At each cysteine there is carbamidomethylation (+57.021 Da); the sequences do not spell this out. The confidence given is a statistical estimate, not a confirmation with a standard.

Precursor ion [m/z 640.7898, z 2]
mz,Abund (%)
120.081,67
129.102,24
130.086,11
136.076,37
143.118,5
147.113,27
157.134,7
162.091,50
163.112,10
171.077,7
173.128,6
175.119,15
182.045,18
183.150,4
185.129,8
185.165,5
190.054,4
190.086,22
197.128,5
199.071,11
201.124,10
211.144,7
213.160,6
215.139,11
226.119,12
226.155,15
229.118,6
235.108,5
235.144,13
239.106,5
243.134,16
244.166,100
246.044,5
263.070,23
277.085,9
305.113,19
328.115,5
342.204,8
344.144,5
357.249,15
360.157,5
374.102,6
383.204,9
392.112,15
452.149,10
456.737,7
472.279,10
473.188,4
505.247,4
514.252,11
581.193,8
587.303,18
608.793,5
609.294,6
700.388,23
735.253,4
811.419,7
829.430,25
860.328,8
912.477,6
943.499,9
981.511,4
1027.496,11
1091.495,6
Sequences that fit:
1) [+42.0106]-FDM[+15.9949]ELDDLPK, 90%
Mods: acetylation on the N-terminus and oxidation on M3 | Precursor mass error: +0.6 ppm | Matched intensity: 70% | From protein: Mitogen-activated protein kinase 1 (MAPK1, P28482) | Protein positions: 331-340 | Species: Homo sapiens
Fragment ions: 147.113 is y1, 244.166 is y2, 357.249 is y3, 472.279 is y4, 587.303 is y5, 700.388 is y6, 829.430 is y7, 1091.495 is y9, 190.086 is b1, 305.113 is b2, 452.149 is b3, 581.193 is b4, 129.102 is y1-H2O, 130.086 is y1-NH3, 226.155 is y2-H2O, 811.419 is y7-H2O, 1027.496 is y9-CH4SO, 860.328 is b7-CH4SO, 162.091 is a1, 608.793 is precursor-CH4SO++, 183.150 is internal LP-CO, 201.124 is internal LD-CO, 211.144 is internal LP, 215.139 is internal EL-CO, 229.118 is internal LD, 243.134 is internal EL, 263.070 is internal DM[+15.9949], 277.085 is internal M[+15.9949]E, 344.144 is internal LDD, 374.102 is internal DM[+15.9949]E-H2O, 392.112 is internal DM[+15.9949]E, 473.188 is internal ELDD, 120.081 is Imm-F, 609.294 is precursor-CH4SO++ iso1

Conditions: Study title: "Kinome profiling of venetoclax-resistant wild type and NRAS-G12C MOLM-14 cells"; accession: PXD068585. Material from Homo sapiens was analysed. The study asks how acute myeloid leukemia cells become resistant to venetoclax and gilteritinib, with RAS pathway stimulation as the suspected cause. Kinome profiling by multiplexed kinase inhibitor bead enrichment compared MOLM-14 cells with wild type or G12C-mutant NRAS, either treatment-naive or venetoclax resistant. Conditions of this sample: strain: MOLM-14; material: cells; genotype: NRAS G12C; extract: multiplexed kinase inhibitor bead enrichment. Enzyme used for proteolysis: trypsin. Recorded with HCD fragmentation (instrument: Q Exactive HF).